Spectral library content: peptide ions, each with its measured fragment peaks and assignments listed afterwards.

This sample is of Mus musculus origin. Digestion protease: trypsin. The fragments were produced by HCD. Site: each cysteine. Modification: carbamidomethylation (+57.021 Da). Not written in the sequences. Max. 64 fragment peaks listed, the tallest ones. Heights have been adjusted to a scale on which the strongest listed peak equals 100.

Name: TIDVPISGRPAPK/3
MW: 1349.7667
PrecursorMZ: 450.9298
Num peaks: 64
101.071 13
102.055 3
104.053 10
110.072 5
120.081 53
127.087 5
129.102 8 y1-18
135.122 41
136.062 4
136.076 5
140.071 6
142.123 6
143.118 6
147.113 4 y1
153.133 3
160.079 13
166.086 14
168.066 5
175.119 5
177.102 3
183.149 33
185.092 5
187.108 25
187.144 100 a2
197.128 4 b2-18
203.103 26
205.099 12
211.144 9
215.085 3
215.103 4
215.139 11 b2
217.118 9
229.118 4
231.097 15
233.095 4
244.165 6 y2
248.206 12
266.217 8
312.155 3 b3-18
318.181 6
319.197 3
330.166 8 b3
377.249 4
392.223 6
403.164 3
420.218 3
452.772 3 y9-18^2+
461.777 54 y9^2+
505.308 3
511.307 4 y10^2+
537.334 5
557.302 8
584.315 3
597.288 8
625.378 4 y6
668.374 7
670.386 13
679.389 4
712.410 37 y7
746.353 5
753.378 8
769.421 6
825.494 12 y8
922.546 15 y9
Confidence: confident, 99%